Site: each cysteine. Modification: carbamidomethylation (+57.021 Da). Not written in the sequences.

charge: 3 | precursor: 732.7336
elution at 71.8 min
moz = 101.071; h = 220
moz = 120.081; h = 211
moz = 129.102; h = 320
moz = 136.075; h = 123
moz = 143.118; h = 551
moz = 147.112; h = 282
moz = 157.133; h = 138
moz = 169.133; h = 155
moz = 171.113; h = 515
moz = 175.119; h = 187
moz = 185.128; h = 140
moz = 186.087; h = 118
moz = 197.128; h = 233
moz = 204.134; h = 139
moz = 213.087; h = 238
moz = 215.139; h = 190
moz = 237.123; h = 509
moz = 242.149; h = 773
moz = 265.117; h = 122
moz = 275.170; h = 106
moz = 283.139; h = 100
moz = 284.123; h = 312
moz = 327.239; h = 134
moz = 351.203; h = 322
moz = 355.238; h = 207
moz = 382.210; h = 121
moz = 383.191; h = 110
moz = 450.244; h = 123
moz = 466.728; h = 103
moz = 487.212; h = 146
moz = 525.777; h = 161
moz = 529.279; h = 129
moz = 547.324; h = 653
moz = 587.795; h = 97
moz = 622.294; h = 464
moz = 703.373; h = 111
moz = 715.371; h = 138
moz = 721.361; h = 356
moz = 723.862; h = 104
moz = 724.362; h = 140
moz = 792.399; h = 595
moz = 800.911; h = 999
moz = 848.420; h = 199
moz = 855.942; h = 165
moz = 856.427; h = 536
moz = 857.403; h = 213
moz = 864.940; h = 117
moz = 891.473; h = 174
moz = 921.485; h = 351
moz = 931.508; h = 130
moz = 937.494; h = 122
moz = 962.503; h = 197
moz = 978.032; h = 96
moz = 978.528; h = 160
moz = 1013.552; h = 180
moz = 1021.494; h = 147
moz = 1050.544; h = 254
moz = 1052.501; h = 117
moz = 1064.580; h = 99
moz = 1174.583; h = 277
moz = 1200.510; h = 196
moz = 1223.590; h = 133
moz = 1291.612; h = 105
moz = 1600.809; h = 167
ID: AVAILQPVIEAEKQEGSASAGK (90%)
Elemental formula: C95H162N26O33
Share of listed intensity explained: 49%
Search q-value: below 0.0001
Observed mass: 2195.179 Da
Fragment assignments: 101.071 (imm Q); 129.102 (y1-H2O); 143.118 (a2); 147.112 (y1); 157.133 (int(AI-CO)); 169.133 (int(PV-CO)); 171.113 (b2); 185.128 (int(AI)); 197.128 (int(PV)); 204.134 (y2); 242.149 (b3); 275.170 (y3); 327.239 (a4); 355.238 (b4); 792.399 (y16-NH3++); 800.911 (y16++); 855.942 (y17-H2O++); 856.427 (y17-NH3++); 864.940 (y17++); 921.485 (y18++); 978.032 (y19++); 978.528 (y19++ isotope); 1013.552 (y20++); 1291.612 (y13); 1600.809 (y16)

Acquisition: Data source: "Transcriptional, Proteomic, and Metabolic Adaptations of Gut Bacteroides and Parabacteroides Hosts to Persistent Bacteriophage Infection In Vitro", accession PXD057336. Cleavage enzyme: trypsin. Instrument = Orbitrap Exploris 480; fragmentation = HCD.